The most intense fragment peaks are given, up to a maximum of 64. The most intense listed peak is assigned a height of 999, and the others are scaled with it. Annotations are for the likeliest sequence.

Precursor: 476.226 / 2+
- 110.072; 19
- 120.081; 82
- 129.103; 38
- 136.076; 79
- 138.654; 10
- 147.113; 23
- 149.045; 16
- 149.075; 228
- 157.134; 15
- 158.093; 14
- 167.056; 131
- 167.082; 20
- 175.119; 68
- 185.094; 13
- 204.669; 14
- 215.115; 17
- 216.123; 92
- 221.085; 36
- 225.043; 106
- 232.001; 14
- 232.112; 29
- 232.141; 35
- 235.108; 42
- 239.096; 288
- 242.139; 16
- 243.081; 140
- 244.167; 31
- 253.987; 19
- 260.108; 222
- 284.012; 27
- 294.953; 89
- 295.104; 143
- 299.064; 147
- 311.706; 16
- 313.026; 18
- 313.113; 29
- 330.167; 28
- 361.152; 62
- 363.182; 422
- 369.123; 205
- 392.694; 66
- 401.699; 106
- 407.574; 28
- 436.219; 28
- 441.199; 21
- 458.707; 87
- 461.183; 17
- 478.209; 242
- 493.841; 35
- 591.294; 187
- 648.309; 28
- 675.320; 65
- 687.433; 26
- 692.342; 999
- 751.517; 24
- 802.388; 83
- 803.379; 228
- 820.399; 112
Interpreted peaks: y1 +R (175.119) | y2 +G (232.141) | y3 +M (363.182) | y4 +D (478.209) | y5 +L (591.294) | y6 +T (692.342) | y7 +Q (820.399) | b2 +MQ (260.108) | b3 +T (361.152) | y1-NH3 (158.093) | y2-NH3 (215.115) | y4-NH3 (461.183) | y6-NH3 (675.320) | y7-H2O (802.388) | y7-NH3 (803.379) | y7-H2O^2+ (401.699) | b2-NH3 (243.081) | a2 (232.112) | int(TLD) (330.167)
Interpretation: MQTLDMGR
Confidence in the match: very strong
Chemical formula: C37H66N12O13S2; Calculated mass: 950.4314 Da; Matched intensity: 57%; Bonds covered: 7 of 7; From protein: Short-chain specific acyl-CoA dehydrogenase, mitochondrial (ACADS, P16219); Protein positions: 265-272; Organism: Homo sapiens; Measured neutral mass: 950.437 Da

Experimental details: Source organism: Homo sapiens. Ion dissociation was performed by HCD.